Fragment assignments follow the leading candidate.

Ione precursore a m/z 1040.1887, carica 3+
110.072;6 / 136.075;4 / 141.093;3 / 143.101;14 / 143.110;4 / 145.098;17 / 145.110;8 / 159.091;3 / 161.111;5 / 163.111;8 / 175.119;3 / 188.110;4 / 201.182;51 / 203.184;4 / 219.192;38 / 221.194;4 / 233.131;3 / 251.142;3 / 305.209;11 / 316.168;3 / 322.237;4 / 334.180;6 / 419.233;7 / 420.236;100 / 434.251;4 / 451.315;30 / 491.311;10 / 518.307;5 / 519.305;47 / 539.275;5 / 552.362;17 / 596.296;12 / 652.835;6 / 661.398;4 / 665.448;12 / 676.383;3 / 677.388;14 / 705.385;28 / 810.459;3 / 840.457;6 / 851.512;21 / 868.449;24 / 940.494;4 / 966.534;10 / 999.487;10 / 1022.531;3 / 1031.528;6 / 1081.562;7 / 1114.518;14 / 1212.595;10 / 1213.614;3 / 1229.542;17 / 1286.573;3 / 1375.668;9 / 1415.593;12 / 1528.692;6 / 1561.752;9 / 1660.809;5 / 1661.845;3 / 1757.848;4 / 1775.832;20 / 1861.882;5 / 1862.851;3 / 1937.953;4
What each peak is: 451.315 -> y1+ +K[iTRAQ8plex], 810.459 -> y6+, 434.251 -> b1+ +[iTRAQ8plex]-E, 676.383 -> b3+ +IE, 940.494 -> b5+ +TY, 539.275 -> b6++ +H, 596.296 -> b7++ +N, 652.835 -> b8++ +L, 1660.809 -> b12+, 491.311 -> y2-NH3+, 110.072 -> H immonium, 136.075 -> Y immonium, 305.209 -> cleaved tag
Rank 1: [iTRAQ8plex]-EIETYHNLLEGGQEDFESSGAGK[iTRAQ8plex]
Reliability: 90%
Modified residues: an iTRAQ 8-plex tag on the N-terminus and an iTRAQ 8-plex tag on K23; Elemental formula: C121[13C]14H208N34[15N]2O48; Calculated monoisotopic mass: 3117.5352 Da; Intensity explained: 14%; Bonds covered: 9 of 22; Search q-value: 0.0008; From protein: Keratin, type I cytoskeletal 9 (KRT9, P35527); Position in protein: 450-472; Species: Homo sapiens

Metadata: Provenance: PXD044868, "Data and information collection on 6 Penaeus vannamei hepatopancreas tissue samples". Material from Penaeus vannamei was analysed. The sample: material: hepatopancreas; treatment: white spot syndrome virus infection; time: 12 h post infection. The protein sample was treated with trypsin for digestion. Run on Q Exactive HF.